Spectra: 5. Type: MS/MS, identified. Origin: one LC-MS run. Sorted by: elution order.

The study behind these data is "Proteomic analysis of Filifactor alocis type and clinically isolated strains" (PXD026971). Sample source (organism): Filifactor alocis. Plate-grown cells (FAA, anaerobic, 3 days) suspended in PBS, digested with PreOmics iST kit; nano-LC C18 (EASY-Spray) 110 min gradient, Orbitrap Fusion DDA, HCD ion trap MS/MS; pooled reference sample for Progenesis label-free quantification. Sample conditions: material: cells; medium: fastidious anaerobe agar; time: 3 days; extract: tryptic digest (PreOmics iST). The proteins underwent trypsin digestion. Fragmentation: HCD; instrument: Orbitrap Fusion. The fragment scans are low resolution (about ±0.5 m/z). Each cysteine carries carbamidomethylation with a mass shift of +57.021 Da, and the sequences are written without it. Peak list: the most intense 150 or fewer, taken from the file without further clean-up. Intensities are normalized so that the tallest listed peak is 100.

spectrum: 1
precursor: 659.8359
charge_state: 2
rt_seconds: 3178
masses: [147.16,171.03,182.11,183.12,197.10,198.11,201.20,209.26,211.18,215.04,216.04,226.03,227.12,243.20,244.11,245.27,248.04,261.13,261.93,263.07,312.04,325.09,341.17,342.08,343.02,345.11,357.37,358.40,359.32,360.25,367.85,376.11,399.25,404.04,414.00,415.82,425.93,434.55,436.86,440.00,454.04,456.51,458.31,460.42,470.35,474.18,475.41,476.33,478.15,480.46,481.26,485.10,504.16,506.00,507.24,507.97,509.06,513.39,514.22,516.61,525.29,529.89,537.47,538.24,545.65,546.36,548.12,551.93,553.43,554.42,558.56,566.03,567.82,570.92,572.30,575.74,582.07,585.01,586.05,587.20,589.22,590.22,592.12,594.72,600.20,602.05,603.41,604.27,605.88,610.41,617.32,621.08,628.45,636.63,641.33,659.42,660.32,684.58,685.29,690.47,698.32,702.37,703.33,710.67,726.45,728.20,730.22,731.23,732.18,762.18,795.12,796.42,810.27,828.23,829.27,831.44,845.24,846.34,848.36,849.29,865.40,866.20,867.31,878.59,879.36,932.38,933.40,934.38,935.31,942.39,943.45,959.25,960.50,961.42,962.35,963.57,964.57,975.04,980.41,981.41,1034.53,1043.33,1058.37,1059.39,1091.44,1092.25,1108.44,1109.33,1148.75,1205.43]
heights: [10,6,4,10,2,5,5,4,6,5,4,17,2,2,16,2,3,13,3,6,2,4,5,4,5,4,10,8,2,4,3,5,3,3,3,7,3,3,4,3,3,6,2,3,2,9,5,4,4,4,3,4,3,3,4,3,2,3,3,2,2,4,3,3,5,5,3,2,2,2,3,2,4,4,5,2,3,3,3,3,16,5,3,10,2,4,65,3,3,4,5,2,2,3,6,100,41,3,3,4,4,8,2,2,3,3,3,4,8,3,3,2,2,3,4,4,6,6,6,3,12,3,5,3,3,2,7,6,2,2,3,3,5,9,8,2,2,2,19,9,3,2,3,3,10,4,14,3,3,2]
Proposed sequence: LPQDYIDNVNK
P(correct): 99%
Formula: C58H91N15O20
Calculated mass: 1317.6565 Da
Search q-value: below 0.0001
Species: Filifactor alocis
Peaks accounted for: y(10) 2+ = 603.41, y(8) = 980.41, y(2)-NH3 = 244.11, y(5) = 589.22, y(9) = 1108.44, y(2) = 261.13, y(7) = 865.40, y(9)-NH3 = 1091.44, y(1) = 147.16, a(2) = 183.12, y(10)-H2O 2+ or y(10)-NH3 2+ = 594.72, y(8) isotope = 981.41, y(4) = 474.18, y(6) = 702.37, y(7)-NH3 = 848.36, b(2) = 211.18, b(7) = 845.24, b(5) = 617.32, y(5) isotope = 590.22, y(3) = 360.25, y(9)-NH3 isotope = 1092.25, y(9) isotope = 1109.33, y(7)-NH3 isotope = 849.29, y(6)-NH3 = 685.29, b(5)-NH3 = 600.20, b(8)-NH3 = 942.39, y(6) isotope = 703.33

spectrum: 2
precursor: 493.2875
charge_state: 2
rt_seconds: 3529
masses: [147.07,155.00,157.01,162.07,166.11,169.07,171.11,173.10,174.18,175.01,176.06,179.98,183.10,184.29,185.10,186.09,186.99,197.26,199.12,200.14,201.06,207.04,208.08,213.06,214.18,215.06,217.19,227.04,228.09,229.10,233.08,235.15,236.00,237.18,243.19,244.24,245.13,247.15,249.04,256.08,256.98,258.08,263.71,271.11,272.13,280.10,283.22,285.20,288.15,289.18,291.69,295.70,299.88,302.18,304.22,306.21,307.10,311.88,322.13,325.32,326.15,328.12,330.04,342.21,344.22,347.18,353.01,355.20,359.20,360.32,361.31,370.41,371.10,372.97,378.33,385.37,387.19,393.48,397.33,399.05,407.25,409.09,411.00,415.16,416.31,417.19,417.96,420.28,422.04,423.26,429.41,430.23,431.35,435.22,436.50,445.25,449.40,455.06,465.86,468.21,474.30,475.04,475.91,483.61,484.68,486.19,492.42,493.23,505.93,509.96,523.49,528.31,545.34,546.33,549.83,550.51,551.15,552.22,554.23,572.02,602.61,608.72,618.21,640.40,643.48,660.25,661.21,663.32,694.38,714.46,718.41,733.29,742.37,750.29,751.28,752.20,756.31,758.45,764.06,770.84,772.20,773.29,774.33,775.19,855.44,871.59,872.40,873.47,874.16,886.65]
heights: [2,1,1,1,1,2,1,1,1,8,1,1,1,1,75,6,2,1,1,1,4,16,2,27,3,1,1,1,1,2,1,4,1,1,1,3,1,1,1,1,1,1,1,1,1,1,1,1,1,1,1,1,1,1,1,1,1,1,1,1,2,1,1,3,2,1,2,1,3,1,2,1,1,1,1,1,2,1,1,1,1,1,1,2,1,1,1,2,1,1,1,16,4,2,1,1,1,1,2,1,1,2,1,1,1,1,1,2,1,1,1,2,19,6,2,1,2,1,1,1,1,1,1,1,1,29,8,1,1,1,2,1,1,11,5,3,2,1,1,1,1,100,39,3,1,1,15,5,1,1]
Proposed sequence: IVLDDAALR
P(correct): 99%
Formula: C43H76N12O14
Calculated mass: 984.5604 Da
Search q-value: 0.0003
Species: Filifactor alocis
Peaks accounted for: y(7) = 773.29, a(2) = 185.10, y(7) isotope = 774.33, y(6) = 660.25, b(2) = 213.06, y(5) = 545.34, y(4) = 430.23, y(8) = 872.40, y(1) = 175.01, y(6) isotope = 661.21, y(5) isotope = 546.33, y(8) isotope = 873.47, y(4) isotope = 431.35, y(3) = 359.20, y(3)-NH3 = 342.21, y(7) 2+ = 387.19, y(7)-NH3 = 756.31, b(3) = 326.15

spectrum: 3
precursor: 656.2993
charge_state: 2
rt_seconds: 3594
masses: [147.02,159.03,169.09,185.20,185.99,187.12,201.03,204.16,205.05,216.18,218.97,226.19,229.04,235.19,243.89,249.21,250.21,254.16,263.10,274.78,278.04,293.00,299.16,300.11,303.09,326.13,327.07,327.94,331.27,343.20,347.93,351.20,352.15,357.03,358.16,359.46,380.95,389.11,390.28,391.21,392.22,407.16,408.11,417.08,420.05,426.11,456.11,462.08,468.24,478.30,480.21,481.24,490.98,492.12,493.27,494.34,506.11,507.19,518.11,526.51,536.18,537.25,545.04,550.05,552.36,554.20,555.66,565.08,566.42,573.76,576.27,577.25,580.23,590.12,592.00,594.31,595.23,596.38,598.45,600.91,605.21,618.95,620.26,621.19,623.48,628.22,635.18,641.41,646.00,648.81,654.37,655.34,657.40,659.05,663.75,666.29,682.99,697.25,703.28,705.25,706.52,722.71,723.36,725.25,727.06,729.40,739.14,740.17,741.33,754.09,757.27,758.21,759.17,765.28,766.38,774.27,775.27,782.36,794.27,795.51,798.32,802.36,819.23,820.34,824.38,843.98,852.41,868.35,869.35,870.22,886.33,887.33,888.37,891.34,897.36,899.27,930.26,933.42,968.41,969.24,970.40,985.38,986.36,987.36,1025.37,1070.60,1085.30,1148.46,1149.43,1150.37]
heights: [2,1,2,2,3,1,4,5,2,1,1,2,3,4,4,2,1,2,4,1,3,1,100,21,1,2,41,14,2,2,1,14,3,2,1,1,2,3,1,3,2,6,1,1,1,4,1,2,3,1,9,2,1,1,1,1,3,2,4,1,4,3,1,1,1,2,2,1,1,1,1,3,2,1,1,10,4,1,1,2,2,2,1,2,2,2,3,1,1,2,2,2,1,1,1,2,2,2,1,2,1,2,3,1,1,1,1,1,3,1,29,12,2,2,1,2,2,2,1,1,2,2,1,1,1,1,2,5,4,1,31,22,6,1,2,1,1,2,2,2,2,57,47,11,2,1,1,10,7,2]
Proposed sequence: YYVEYNEFGK
P(correct): 99%
Formula: C63H82N12O19
Calculated mass: 1310.5819 Da
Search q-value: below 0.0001
Species: Filifactor alocis
Peaks accounted for: a(2) = 299.16, y(8) = 985.38, b(2) = 327.07, y(7) = 886.33, y(6) = 757.27, y(7) isotope = 887.33, y(3) = 351.20, y(6) isotope = 758.21, y(9) = 1148.46, y(5) = 594.31, y(4) = 480.21, y(9) isotope = 1149.43, y(2) = 204.16, y(7)-H2O = 868.35, b(3) = 426.11, y(5) isotope = 595.23, y(5)-NH3 = 577.25, y(3) isotope = 352.15, y(2)-H2O = 185.99, y(4)-H2O = 462.08, y(8)-NH3 = 968.41, y(4) isotope = 481.24

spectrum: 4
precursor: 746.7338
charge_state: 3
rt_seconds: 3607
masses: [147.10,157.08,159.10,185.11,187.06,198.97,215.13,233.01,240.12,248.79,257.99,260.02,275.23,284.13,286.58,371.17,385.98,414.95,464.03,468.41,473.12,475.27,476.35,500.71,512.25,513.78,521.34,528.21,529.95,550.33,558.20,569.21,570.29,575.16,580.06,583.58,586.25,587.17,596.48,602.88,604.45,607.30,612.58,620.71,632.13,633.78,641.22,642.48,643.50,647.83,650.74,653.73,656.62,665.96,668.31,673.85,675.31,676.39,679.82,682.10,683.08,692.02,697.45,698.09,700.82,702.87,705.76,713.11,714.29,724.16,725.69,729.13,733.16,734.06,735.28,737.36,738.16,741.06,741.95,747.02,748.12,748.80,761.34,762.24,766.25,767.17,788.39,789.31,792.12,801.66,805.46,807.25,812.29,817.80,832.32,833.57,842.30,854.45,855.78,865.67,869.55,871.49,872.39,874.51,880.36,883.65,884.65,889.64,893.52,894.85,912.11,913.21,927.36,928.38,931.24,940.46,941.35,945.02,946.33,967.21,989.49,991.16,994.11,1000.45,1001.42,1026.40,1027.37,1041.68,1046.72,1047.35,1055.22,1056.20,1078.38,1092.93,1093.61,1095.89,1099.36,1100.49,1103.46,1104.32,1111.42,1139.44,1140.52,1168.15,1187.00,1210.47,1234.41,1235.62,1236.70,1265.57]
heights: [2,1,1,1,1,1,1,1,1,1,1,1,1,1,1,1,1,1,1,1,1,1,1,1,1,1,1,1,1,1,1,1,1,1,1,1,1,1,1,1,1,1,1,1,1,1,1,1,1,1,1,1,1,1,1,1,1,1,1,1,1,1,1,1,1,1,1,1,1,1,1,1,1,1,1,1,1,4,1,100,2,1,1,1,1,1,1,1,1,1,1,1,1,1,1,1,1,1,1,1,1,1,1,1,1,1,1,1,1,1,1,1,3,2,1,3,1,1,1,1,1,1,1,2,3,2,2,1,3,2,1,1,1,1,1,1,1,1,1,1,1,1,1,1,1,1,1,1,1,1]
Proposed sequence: RVNIEEADVLVSAGRGVGGPDK
P(correct): 99%
Formula: C94H160N30O33
Calculated mass: 2237.1764 Da
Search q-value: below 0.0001
Species: Filifactor alocis
Peaks accounted for: b(21) 2+ = 1046.72, b(8) = 927.36, b(19) 2+ = 940.46, y(11) = 1000.45, b(9) = 1026.40, y(1) = 147.10, b(9) isotope = 1027.37, b(8) isotope = 928.38, y(5) = 473.12, y(14) 2+ = 656.62, y(9) = 842.30, b(17) 2+ = 883.65, b(10) = 1139.44, y(13) 2+ = 607.30, b(10) isotope = 1140.52, y(11) 2+ = 500.71, b(18) 2+ = 912.11, y(12) 2+ = 550.33, y(21) 2+ = 1041.68, b(9) 2+ = 513.78, b(7) = 812.29

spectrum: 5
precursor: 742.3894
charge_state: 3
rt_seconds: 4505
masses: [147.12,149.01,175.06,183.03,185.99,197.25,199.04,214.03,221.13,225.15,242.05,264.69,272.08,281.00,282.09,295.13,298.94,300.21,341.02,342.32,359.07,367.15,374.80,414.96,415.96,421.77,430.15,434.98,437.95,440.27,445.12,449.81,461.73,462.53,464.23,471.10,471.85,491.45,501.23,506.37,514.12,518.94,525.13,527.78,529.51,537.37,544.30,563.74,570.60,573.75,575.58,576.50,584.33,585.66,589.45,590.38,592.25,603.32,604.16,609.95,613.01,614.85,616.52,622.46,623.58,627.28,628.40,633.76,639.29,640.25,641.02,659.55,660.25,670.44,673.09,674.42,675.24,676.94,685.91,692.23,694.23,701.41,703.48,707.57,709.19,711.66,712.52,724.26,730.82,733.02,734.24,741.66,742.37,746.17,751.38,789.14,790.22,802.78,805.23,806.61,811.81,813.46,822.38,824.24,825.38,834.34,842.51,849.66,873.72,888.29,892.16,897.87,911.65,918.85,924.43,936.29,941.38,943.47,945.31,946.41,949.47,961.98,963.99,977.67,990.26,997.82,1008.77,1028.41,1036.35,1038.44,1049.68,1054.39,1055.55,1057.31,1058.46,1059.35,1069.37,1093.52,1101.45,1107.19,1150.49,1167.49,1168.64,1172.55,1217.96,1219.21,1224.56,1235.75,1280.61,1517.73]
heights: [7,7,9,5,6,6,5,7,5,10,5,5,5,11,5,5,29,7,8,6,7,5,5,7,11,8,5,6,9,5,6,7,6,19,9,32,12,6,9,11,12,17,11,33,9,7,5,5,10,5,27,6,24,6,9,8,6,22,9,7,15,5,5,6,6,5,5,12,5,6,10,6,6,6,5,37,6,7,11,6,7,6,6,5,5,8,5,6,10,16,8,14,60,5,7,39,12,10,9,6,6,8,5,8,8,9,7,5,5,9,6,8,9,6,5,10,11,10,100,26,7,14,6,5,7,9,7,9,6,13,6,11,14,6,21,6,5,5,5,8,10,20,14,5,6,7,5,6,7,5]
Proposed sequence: QGATDRVNVLLLGVDAPESDR
P(correct): 99%
Formula: C93H157N29O34
Calculated mass: 2224.1448 Da
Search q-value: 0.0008
Species: Filifactor alocis
Peaks accounted for: y(9) = 945.31, y(7) = 789.14, y(6) = 674.42, b(10) 2+ = 527.78, b(9) 2+ = 471.10, y(9) isotope = 946.41, b(11) 2+ = 584.33, y(5) = 603.32, y(10) = 1058.46, b(11) = 1167.49, b(10)-H2O 2+ = 518.94, b(11) isotope = 1168.64, y(7) isotope = 790.22, b(9) = 941.38, b(10) = 1054.39, y(4) = 506.37, b(12) 2+ = 641.02, y(10) 2+ = 529.51, y(1) = 175.06, y(8) = 888.29, y(5) isotope = 604.16, b(8)-NH3 = 825.38, b(12) = 1280.61, y(10) isotope = 1059.35, y(6) isotope = 675.24, b(2) = 185.99, y(2)-H2O = 272.08